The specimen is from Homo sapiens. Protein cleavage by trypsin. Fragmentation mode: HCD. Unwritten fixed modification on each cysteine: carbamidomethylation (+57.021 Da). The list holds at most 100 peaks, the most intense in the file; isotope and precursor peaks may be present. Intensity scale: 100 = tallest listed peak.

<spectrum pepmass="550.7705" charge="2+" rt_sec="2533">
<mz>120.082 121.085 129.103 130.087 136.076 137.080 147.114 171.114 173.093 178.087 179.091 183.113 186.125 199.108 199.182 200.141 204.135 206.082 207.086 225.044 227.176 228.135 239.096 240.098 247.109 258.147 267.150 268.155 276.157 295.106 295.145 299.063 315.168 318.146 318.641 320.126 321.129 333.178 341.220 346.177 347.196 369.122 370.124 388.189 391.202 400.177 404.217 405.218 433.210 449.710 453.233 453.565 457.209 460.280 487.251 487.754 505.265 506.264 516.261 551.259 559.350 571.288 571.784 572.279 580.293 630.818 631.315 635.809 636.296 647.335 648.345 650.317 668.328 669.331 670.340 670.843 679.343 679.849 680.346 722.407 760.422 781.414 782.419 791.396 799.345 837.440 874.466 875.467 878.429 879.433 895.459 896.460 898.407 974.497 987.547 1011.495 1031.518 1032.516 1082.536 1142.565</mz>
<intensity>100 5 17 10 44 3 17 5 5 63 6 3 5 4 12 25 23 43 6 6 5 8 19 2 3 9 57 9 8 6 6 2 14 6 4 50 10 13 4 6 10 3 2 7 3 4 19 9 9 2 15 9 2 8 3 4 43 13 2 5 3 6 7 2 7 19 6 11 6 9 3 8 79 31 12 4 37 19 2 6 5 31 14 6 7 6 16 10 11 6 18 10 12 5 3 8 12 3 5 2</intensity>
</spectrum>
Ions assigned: 147.114 (y1); 204.135 (y2); 333.178 (y3); 404.217 (y4); 505.265 (y5); 668.328 (y6); 781.414 (y7); 895.459 (y8); 206.082 (b1); 320.126 (b2); 433.210 (b3); 129.103 (y1-18); 130.087 (y1-17); 186.125 (y2-18); 315.168 (y3-18); 487.251 (y5-18); 650.317 (y6-18); 878.429 (y8-17); 178.087 (a1); 173.093 (int. TA); 200.141 (int. NL-28); 228.135 (int. NL); 391.202 (int. NLY); 136.076 (immonium Y); 137.080 (immonium Y iso1); 179.091 (a1 iso1); 207.086 (b1 iso1); 321.129 (b2 iso1); 405.218 (y4 iso1); 506.264 (y5 iso1); 669.331 (y6 iso1); 670.340 (y6 iso2); 782.419 (y7 iso1); 879.433 (y8-17 iso1); 896.460 (y8 iso1)
Possible identities:
1. [+42.0106]-YNLYTAEGK [0.99]
Share of listed intensity explained: 53%; Backbone bonds with an ion: 8 of 8; Residues the ladder does not order: none
Further peaks fit a co-eluting peptide: FFPTQGHDYVLAEK (3+, m/z 551.28): 276.157 (y2); 295.145 (b2); 347.196 (y3); 460.280 (y4); 559.350 (y5); 837.440 (y7); 974.497 (y8); 1031.518 (y9)